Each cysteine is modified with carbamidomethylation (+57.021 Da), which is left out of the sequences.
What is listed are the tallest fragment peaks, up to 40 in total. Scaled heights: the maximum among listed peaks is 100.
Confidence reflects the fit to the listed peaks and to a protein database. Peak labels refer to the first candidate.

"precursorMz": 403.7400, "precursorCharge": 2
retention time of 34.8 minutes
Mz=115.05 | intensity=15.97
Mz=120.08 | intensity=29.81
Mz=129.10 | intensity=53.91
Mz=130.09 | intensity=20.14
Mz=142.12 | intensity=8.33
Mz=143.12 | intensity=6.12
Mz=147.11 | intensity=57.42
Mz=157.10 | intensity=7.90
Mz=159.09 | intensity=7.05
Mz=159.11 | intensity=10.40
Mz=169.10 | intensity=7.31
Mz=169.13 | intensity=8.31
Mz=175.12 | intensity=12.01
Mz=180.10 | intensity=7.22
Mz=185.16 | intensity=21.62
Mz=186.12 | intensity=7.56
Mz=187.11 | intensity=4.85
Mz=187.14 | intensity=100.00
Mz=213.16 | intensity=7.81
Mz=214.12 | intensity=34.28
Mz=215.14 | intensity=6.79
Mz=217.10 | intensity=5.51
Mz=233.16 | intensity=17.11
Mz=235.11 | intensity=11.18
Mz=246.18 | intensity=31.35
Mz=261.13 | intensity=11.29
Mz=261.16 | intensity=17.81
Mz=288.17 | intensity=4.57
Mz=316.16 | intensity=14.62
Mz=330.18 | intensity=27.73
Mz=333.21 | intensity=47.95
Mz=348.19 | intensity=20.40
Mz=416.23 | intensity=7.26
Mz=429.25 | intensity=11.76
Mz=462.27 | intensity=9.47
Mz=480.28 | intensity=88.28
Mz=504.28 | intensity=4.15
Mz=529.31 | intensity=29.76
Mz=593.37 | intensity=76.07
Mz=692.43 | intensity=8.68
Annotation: 115.05 -> b2, 120.08 -> imm. F, 129.10 -> y1-H2O, 130.09 -> y1-NH3, 147.11 -> y1, 157.10 -> internal GV, 159.11 -> internal SV-CO, 169.10 -> internal SV-H2O, 185.16 -> internal VI-CO, 186.12 -> a3, 187.11 -> internal SV, 213.16 -> internal VI, 214.12 -> b3, 217.10 -> internal FS-H2O, 233.16 -> internal IF-CO, 235.11 -> internal FS, 246.18 -> y2, 261.16 -> internal IF, 330.18 -> internal IFS-H2O, 333.21 -> y3, 348.19 -> internal IFS, 462.27 -> y4-H2O, 480.28 -> y4, 593.37 -> y5, 692.43 -> y6
What it could be:
1. GGVIFSVK - 0.99
Modified residues: none | Chemical formula: C38H63N9O10 | Monoisotopic mass: 805.4698 Da | Mass error: -5.4 ppm | Explained intensity: 73% | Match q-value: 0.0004

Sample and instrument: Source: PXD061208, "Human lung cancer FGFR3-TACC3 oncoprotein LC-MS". Organism: Homo sapiens. The sample: strain: A549; material: cell lysate immunoprecipitate; genotype: FGFR3 overexpression; extract: anti-FLAG immunoprecipitation. Cleaved with trypsin. Fragmentation was carried out by HCD, with Orbitrap Exploris 480 as the instrument.